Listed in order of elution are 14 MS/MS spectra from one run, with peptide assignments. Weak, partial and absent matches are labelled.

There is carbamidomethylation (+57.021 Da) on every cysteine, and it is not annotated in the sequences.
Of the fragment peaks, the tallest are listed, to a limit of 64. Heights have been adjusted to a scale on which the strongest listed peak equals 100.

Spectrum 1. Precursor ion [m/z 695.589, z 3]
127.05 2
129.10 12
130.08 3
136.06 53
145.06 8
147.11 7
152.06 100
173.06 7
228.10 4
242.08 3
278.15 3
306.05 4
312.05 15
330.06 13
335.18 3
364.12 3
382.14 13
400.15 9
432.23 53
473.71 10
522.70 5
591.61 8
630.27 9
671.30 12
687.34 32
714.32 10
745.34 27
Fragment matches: y1 = 147.11; y2 = 278.15; y3 = 335.18; y4 = 432.23; b2 = 173.06; y1-H2O = 129.10; y1-NH3 = 130.08; y14-H3PO4++ = 745.34; b3-H2O = 242.08; b5-H3PO4 = 400.15; b10-H3PO4++ = 522.70; a2 = 145.06
Proposed sequence: DGSGT[Phospho]PS[Phospho]RHSLSGSS[Phospho]PGMK
Confidence: 15%
Runners-up: DGSGT[Phospho]PSRHS[Phospho]LSGSS[Phospho]PGMK - 15%; DGS[Phospho]GTPS[Phospho]RHSLSGSS[Phospho]PGMK - 15%; DGS[Phospho]GTPSRHS[Phospho]LSGSS[Phospho]PGMK - 10%; other - 45%
The peaks do not settle the modification site.

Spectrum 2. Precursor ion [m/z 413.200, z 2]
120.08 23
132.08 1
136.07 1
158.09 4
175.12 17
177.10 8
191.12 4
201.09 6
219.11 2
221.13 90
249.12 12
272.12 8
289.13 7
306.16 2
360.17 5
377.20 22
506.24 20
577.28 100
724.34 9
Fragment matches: y1 = 175.12; y2 = 306.16; y3 = 377.20; y4 = 506.24; y5 = 577.28; y6 = 724.34; b2 = 249.12; y1-NH3 = 158.09; y2-NH3 = 289.13; y3-NH3 = 360.17; a2 = 221.13; internal FA-CO = 191.12; internal AQ[Deamidated] = 201.09; internal FA = 219.11; internal AQ[Deamidated]A = 272.12; F immonium = 120.08
Proposed sequence: TFAQ[Deamidated]AMR
Confidence: 99%
Modifications: deamidation on Q4
Molecular formula: C35H56N10O11S
Theoretical neutral mass: 824.3851 Da
Intensity explained: 97%
Protein: Protein spire homolog 2 (SPIRE2, Q8WWL2)
Location: 167-173

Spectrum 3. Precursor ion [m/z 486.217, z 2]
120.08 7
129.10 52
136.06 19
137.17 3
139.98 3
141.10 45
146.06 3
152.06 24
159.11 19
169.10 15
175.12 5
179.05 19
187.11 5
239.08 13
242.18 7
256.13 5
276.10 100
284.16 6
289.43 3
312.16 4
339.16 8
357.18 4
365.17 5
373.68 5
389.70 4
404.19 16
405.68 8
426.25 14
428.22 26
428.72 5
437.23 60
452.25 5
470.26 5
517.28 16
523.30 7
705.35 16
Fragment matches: y1 = 179.05; y2 = 276.10; y3 = 404.19; y4 = 517.28; y6 = 705.35; b2-H3PO4 = 169.10; b3-H3PO4 = 256.13; b4-H3PO4 = 357.18; b5-H3PO4 = 470.26; a2 = 239.08; precursor-H3PO4++ = 437.23; internal VS-CO = 159.11; internal VS = 187.11; internal LK = 242.18
Proposed sequence: S[Phospho]VSTLKPC
Confidence: 98%
Modifications: phosphorylation on S1
Molecular formula: C37H67N10O16PS
Theoretical neutral mass: 970.4195 Da
Intensity explained: 54%
Protein: Protein MON2 homolog (MON2, Q7Z3U7)
Location: 205-212

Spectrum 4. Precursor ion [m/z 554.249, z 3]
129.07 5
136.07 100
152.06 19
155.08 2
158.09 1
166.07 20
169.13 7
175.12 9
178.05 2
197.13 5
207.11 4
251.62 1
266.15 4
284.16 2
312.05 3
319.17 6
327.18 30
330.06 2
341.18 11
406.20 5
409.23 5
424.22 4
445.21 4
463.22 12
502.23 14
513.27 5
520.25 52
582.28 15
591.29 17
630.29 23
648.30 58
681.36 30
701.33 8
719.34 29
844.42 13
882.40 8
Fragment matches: y1 = 175.12; y3 = 319.17; y4 = 406.20; y5 = 463.22; y6 = 520.25; y7 = 591.29; y8 = 648.30; y9 = 719.34; y10 = 882.40; b2 = 197.13; b3 = 284.16; b6 = 513.27; y1-NH3 = 158.09; y5-H2O = 445.21; y6-H2O = 502.23; y6-H2O++ = 251.62; y8-H2O = 630.29; y9-H2O = 701.33; b3-H2O = 266.15; b5-H2O = 424.22; b7-H3PO4 = 582.28; b8-H3PO4 = 681.36; b9-H3PO4 = 844.42; a2 = 169.13; internal AG = 129.07
Proposed sequence: PVSSAAS[Phospho]VYAGAGGSGSR
Confidence: 90%
Runners-up: PVSS[Phospho]AASVYAGAGGSGSR - 5%
The peaks do not settle the modification site.
Modifications: phosphorylation on S7
Molecular formula: C65H106N21O28P
Theoretical neutral mass: 1659.7254 Da
Intensity explained: 63%
Protein: Keratin, type I cytoskeletal 18 (KRT18, P05783)
Location: 28-45

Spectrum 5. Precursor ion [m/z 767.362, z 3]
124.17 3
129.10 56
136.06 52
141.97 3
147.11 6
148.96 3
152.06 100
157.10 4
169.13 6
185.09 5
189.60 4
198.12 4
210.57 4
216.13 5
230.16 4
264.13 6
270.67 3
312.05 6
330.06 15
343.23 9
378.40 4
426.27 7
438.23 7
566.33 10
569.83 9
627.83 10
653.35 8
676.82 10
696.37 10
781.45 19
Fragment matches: y1 = 147.11; y3 = 343.23; y12++ = 676.82; b2 = 216.13; b3++ = 157.10; b8 = 781.45; y1-H2O = 129.10; y4-H3PO4 = 426.27; y12-H3PO4++ = 627.83; b2-H2O = 198.12
Proposed sequence: KSPSGPVKS[Phospho]PPLS[Phospho]PVGTT[Phospho]PVK
Confidence: 70%
Runners-up: KSPSGPVKS[Phospho]PPLSPVGT[Phospho]T[Phospho]PVK - 5%; KSPSGPVKS[Phospho]PPLS[Phospho]PVGT[Phospho]TPVK - 5%; other - 20%
The peaks do not settle the modification site.

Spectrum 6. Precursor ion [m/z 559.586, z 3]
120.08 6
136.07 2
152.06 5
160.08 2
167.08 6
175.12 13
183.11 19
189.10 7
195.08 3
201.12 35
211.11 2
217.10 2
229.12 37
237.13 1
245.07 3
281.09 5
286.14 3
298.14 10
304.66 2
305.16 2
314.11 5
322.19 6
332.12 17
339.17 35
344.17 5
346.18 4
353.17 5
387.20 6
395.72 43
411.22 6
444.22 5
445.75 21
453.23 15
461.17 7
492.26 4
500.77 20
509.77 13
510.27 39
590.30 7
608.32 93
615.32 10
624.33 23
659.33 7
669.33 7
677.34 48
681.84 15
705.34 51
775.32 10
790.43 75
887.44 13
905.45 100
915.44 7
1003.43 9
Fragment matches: no ion series assigned
Proposed sequence: unknown

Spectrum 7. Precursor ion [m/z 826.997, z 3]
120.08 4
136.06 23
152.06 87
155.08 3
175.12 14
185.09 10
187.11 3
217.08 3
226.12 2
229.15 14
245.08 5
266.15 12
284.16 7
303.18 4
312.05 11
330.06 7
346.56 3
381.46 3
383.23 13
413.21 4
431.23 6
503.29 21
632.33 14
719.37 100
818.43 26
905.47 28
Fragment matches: y1 = 175.12; y2 = 303.18; y4 = 503.29; y5 = 632.33; y6 = 719.37; y7 = 818.43; y8 = 905.47; b2 = 185.09; b3 = 284.16; b4 = 431.23; b3-H2O = 266.15; b4-H2O = 413.21; internal SV = 187.11; internal SE = 217.08; internal DE = 245.08; F immonium = 120.08
Proposed sequence: PSVFGNDS[Phospho]DDDDETSVSESLQR
Confidence: 75%
Runners-up: PSVFGNDSDDDDET[Phospho]SVSESLQR - 15%; other - 10%
The peaks do not settle the modification site.
Protein: Nuclear speckle splicing regulatory protein 1 (NSRP1, Q9H0G5)
Location: 26-47

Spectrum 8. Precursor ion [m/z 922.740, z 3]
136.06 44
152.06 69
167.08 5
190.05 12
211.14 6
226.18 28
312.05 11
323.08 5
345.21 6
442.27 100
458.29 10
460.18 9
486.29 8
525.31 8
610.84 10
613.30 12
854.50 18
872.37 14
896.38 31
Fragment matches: y3 = 345.21; y4 = 442.27; y8 = 896.38; b8 = 872.37; y5-H3PO4 = 525.31; internal PGMVLD = 613.30
Proposed sequence: EADQPTTEPGMVLDSVEAGDTT[Phospho]PPTK
Confidence: 55%
Runners-up: EADQPTTEPGMVLDSVEAGDT[Phospho]TPPTK - 5%; other - 40%
The peaks do not settle the modification site.

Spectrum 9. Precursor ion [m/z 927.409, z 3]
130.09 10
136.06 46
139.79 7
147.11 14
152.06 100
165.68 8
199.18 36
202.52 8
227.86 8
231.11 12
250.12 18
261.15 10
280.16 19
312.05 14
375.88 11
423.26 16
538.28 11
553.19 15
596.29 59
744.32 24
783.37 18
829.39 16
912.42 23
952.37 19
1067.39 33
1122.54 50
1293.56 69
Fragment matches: y1 = 147.11; y3 = 423.26; y4 = 538.28; y6 = 783.37; y7 = 912.42; y9 = 1122.54; y12++ = 744.32; b12 = 1293.56; y1-NH3 = 130.09; y10-H2O++ = 596.29; a2 = 199.18
Proposed sequence: LLNGNHEN[Deamidated]GDLDPT[Phospho]SPLENMDYIK
Confidence: 45%
Runners-up: LLN[Deamidated]GNHENGDLDPT[Phospho]SPLENMDYIK - 35%; LLNGN[Deamidated]HENGDLDPT[Phospho]SPLENMDYIK - 10%
Protein: Activating transcription factor 7-interacting protein 1 (ATF7IP, Q6VMQ6)
Location: 43-66

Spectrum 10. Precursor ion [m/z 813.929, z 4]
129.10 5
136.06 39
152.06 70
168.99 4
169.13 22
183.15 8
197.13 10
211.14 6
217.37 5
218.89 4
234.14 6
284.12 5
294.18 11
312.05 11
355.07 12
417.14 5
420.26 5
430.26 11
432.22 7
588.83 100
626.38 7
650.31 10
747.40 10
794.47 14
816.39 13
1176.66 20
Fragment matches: y2 = 234.14; y4 = 430.26; y6 = 626.38; y8 = 794.47; y12 = 1176.66; y12++ = 588.83; b3 = 284.12; b7 = 650.31; y1-H2O = 129.10; b9-H3PO4 = 816.39; internal PV-CO = 169.13; internal PL-CO = 183.15; internal PV = 197.13; internal PL = 211.14; internal PVP = 294.18
Proposed sequence: PADTPPAPS[Phospho]PPPTPAPVPVPLPPSTPAPVPVSK
Confidence: 65%
Runners-up: PADTPPAPSPPPT[Phospho]PAPVPVPLPPSTPAPVPVSK - 15%; PADT[Phospho]PPAPSPPPTPAPVPVPLPPSTPAPVPVSK - 10%
The peaks do not settle the modification site.
Protein: Epidermal growth factor receptor kinase substrate 8 (EPS8, Q12929)
Location: 617-649

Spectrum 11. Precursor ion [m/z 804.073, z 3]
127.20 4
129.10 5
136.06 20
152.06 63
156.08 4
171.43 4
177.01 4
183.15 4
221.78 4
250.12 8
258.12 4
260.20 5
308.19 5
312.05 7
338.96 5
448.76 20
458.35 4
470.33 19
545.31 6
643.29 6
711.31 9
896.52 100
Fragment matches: y2 = 260.20; y4 = 470.33; y8 = 896.52; y8++ = 448.76; b2 = 258.12; y1-H2O = 129.10; b7-H3PO4 = 711.31; internal PPL = 308.19
Proposed sequence: WASEPGT[Phospho]PPLPTSLPSQNPILK
Confidence: 25%
Runners-up: WASEPGTPPLPTS[Phospho]LPSQNPILK - 15%; WASEPGTPPLPT[Phospho]SLPSQNPILK - 10%; WAS[Phospho]EPGTPPLPTSLPSQNPILK - 10%; other - 40%
The peaks do not settle the modification site.

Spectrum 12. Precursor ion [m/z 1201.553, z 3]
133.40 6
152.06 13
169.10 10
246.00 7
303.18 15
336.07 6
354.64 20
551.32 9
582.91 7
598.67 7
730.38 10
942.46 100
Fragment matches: y2 = 303.18; y6 = 730.38; y8 = 942.46; b6 = 551.32; internal PA = 169.10
Proposed sequence: GPSPLVTM[Oxidation]T[Phospho]PAVPAVTPVDEESSDGEPDQEAVQR selected as M+1
Confidence: 15%
Runners-up: GPSPLVTM[Oxidation]TPAVPAVT[Phospho]PVDEESSDGEPDQEAVQR selected as M+1 - 15%; GPSPLVTM[Oxidation]TPAVPAVTPVDEESS[Phospho]DGEPDQEAVQR selected as M+1 - 10%; GPSPLVTM[Oxidation]TPAVPAVTPVDEES[Phospho]SDGEPDQEAVQR selected as M+1 - 10%; other - 50%
The peaks do not settle the modification site.

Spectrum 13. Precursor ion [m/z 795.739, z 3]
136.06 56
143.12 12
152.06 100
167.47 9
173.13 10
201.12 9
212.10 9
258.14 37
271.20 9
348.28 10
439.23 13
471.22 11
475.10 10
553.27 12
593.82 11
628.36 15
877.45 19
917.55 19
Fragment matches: no ion series assigned
Proposed sequence: none found

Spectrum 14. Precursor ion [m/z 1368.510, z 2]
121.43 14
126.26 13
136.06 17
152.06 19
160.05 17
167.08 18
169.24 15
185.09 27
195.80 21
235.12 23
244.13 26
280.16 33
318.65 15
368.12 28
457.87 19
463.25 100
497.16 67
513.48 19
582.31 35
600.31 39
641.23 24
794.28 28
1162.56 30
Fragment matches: y4 = 463.25; y5 = 600.31; y10 = 1162.56; b3 = 244.13; y5-H2O = 582.31
Proposed sequence: SGVSS[Phospho]DNEDDDDEEDGNYLHPSLF
Confidence: 30%
Runners-up: SGVS[Phospho]SDNEDDDDEEDGNYLHPSLF - 25%; other - 45%
The peaks do not settle the modification site.

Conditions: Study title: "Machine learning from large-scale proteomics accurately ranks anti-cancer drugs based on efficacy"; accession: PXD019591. The analysed material came from Homo sapiens. Sample details: material: cancer cell line. Enzyme: trypsin. The spectra were recorded on Q Exactive Plus.